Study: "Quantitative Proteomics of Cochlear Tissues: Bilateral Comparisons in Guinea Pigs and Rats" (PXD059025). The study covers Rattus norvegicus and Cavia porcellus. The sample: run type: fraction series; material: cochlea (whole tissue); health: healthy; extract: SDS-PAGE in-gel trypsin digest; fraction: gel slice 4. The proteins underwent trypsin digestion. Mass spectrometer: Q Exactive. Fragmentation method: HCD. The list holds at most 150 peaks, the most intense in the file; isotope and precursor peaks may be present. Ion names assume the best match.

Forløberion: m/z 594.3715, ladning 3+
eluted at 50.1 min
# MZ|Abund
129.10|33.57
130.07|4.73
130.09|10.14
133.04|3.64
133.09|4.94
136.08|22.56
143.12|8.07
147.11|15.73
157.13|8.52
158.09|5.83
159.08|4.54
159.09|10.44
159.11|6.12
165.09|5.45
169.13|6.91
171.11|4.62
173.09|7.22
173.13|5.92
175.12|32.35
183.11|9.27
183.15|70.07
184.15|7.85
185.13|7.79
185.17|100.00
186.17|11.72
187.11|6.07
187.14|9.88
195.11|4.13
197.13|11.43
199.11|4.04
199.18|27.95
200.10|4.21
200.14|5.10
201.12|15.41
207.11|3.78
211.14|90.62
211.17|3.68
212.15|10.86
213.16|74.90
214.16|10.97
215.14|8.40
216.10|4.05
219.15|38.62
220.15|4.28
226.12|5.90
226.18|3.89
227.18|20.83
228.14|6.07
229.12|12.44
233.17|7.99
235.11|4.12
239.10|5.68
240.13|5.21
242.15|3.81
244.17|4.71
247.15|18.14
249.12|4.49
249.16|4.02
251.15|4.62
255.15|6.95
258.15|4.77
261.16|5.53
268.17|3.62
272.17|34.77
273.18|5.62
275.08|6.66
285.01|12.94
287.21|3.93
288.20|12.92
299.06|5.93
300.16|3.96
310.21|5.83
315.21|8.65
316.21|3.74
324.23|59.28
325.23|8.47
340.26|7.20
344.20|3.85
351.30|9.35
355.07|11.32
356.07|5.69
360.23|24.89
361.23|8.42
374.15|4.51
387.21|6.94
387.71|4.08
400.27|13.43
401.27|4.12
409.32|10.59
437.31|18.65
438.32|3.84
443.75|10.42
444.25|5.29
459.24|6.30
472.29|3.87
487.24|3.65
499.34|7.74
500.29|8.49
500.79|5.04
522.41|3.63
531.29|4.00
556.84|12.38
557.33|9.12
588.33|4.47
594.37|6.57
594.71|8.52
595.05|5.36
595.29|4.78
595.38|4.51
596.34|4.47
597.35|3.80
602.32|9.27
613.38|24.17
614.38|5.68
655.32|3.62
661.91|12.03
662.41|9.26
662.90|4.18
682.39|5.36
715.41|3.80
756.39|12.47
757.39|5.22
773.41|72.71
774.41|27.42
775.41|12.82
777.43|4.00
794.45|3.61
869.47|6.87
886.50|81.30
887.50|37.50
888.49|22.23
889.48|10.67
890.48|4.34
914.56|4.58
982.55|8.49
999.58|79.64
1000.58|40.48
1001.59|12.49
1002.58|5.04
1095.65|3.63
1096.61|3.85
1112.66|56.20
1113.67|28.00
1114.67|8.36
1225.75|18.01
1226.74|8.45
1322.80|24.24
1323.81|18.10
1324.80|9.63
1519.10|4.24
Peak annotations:
m/z 175.12: y1
m/z 272.17: y2
m/z 400.27: y3
m/z 499.34: y4
m/z 613.38: y5
m/z 773.41: y6
m/z 387.21: y6++
m/z 886.50: y7
m/z 443.75: y7++
m/z 999.58: y8
m/z 500.29: y8++
m/z 1112.66: y9
m/z 556.84: y9++
m/z 1225.75: y10
m/z 1322.80: y11
m/z 661.91: y11++
m/z 213.16: b2
m/z 360.23: b3
m/z 158.09: y1-NH3
m/z 255.15: y2-NH3
m/z 756.39: y6-NH3
m/z 869.47: y7-NH3
m/z 982.55: y8-NH3
m/z 1095.65: y9-NH3
m/z 185.17: a2
m/z 594.37: precursor+++
m/z 169.13: int(VP-CO)
m/z 183.15: int(PL-CO)
m/z 197.13: int(VP)
m/z 199.18: int(LL-CO)
m/z 211.14: int(PL)
m/z 219.15: int(VF-CO)
m/z 227.18: int(LL)
m/z 247.15: int(VF)
m/z 275.08: int(C[Carbamidomethyl]N)
m/z 310.21: int(VPL)
m/z 324.23: int(PLL)
m/z 340.26: int(LLL)
m/z 344.20: int(FVP)
m/z 374.15: int(C[Carbamidomethyl]NV)
m/z 437.31: int(PLLL)
m/z 487.24: int(LC[Carbamidomethyl]NV)
m/z 133.04: immonium C(cam)
m/z 184.15: int(PL-CO) iso1
m/z 186.17: a2 iso1
m/z 212.15: int(PL) iso1
m/z 214.16: b2 iso1
m/z 220.15: int(VF-CO) iso1
m/z 273.18: y2 iso1
m/z 325.23: int(PLL) iso1
m/z 361.23: b3 iso1
m/z 387.71: y6++ iso1
m/z 401.27: y3 iso1
m/z 438.32: int(PLLL) iso1
m/z 444.25: y7++ iso1
m/z 500.79: y8++ iso1
m/z 557.33: y9++ iso1
m/z 594.71: precursor+++ iso1
m/z 614.38: y5 iso1
m/z 662.41: y11++ iso1
m/z 662.90: y11++ iso2
m/z 757.39: y6-NH3 iso1
m/z 774.41: y6 iso1
m/z 775.41: y6 iso2
m/z 887.50: y7 iso1
m/z 888.49: y7 iso2
m/z 1000.58: y8 iso1
m/z 1001.59: y8 iso2
m/z 1113.67: y9 iso1
m/z 1114.67: y9 iso2
m/z 1323.81: y11 iso1
m/z 1324.80: y11 iso2
Call: LVFVPLLLLC[Carbamidomethyl]NVKPR
Probability correct: 0.99
Modified residues: carbamidomethylation on C10
Monoisotopic mass: 1780.0797 Da
Precursor mass error: +7.3 ppm
Explained intensity: 74%
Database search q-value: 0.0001
From protein: Solute carrier family 29 member 1 (Augustine blood group) (SLC29A1, H0V4R7)
Protein positions: 374-388
Stretches of unproven order: L1-V2